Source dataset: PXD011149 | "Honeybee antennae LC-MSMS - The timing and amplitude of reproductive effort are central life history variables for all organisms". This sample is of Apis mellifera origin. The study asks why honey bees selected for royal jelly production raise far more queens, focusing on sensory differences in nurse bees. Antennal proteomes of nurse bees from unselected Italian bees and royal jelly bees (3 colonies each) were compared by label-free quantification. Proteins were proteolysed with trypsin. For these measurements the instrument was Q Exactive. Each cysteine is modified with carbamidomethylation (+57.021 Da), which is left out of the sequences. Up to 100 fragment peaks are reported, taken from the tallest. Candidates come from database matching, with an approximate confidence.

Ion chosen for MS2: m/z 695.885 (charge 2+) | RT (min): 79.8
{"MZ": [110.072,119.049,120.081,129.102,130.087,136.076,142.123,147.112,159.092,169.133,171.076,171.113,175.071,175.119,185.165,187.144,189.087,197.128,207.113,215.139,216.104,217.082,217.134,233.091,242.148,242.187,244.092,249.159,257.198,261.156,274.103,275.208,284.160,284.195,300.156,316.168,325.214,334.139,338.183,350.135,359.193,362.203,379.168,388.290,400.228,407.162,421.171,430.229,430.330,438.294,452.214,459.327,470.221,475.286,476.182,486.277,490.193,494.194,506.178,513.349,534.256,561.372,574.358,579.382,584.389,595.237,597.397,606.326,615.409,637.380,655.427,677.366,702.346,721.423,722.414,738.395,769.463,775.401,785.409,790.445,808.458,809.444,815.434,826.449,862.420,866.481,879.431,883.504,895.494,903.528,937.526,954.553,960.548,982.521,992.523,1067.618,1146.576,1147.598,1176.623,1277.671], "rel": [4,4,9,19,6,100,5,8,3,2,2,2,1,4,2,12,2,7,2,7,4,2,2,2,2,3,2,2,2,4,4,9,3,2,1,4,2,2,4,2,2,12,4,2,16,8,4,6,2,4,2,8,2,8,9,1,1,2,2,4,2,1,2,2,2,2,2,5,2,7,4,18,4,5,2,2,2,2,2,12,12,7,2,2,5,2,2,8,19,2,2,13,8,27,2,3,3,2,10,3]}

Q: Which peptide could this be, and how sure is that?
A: ITSEGLIAMITNK, very strong, 99%

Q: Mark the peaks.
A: {"129.102": "y_1-H2O", "130.087": "y_1-NH3", "147.112": "y_1", "187.144": "a_2", "197.128": "b_2-H2O", "215.139": "b_2", "261.156": "y_2", "274.103": "internal-SEG", "284.160": "b_3-H2O", "284.195": "internal-GLI", "300.156": "internal-EGL", "316.168": "internal-IAM", "362.203": "y_3", "470.221": "b_5-H2O", "475.286": "y_4", "606.326": "y_5", "677.366": "y_6", "790.445": "y_7", "903.528": "y_8", "960.548": "y_9", "1176.623": "y_11", "1277.671": "y_12"}

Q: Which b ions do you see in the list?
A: b2.

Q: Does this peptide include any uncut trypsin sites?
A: There are none.

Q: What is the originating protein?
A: Elongation factor Ts, mitochondrial (408352, A0A7M7GU89), residues 76 to 88.